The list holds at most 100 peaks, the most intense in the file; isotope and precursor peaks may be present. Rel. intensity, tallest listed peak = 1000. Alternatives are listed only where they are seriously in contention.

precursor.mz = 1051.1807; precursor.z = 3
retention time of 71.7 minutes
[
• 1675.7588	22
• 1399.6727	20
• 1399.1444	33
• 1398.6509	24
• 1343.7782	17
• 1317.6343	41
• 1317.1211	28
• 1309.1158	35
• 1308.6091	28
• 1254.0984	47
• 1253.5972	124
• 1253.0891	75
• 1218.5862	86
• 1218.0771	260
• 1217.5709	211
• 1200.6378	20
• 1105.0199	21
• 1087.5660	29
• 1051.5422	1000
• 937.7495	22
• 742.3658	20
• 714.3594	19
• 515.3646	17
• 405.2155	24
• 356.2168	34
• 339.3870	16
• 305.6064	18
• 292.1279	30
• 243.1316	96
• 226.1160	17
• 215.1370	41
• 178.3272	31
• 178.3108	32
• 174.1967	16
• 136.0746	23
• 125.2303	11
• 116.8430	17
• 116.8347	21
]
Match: IEIYQAPQYELEDEETLAENEEIVRK - 0.90
Chemical formula: C138H215N33O51
Precursor error: -1.3 ppm
Explained intensity: 50%
Cleavages seen: 9 of 25
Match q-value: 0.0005
Observed mass: 3150.520 Da
Residues the ladder does not order: I1-E2, P7-Q8, Y9-T16, A18-E22, I23-K26
Fragment matches:
m/z 136.0746: imm. Y
m/z 215.1370: a2
m/z 226.1160: PQ internal
m/z 243.1316: b2
m/z 292.1279: YQ internal
m/z 356.2168: b3
m/z 515.3646: y4
m/z 1087.5660: y9
m/z 1105.0199: y18++
m/z 1200.6378: y10
m/z 1217.5709: y20++
m/z 1218.0771: y20++ 13C
m/z 1218.5862: y20++ 13C2
m/z 1253.0891: y21++
m/z 1253.5972: y21++ 13C
m/z 1254.0984: y21++ 13C2
m/z 1308.6091: y22-NH3++
m/z 1309.1158: y22-NH3++ 13C
m/z 1317.1211: y22++
m/z 1317.6343: y22++ 13C
m/z 1398.6509: y23++
m/z 1399.1444: y23++ 13C

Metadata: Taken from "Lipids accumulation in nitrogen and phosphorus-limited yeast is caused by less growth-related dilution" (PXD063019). The study covers Yarrowia lipolytica and Rhodotorula toruloides. Protein digestion was performed with trypsin. Dissociation method: HCD.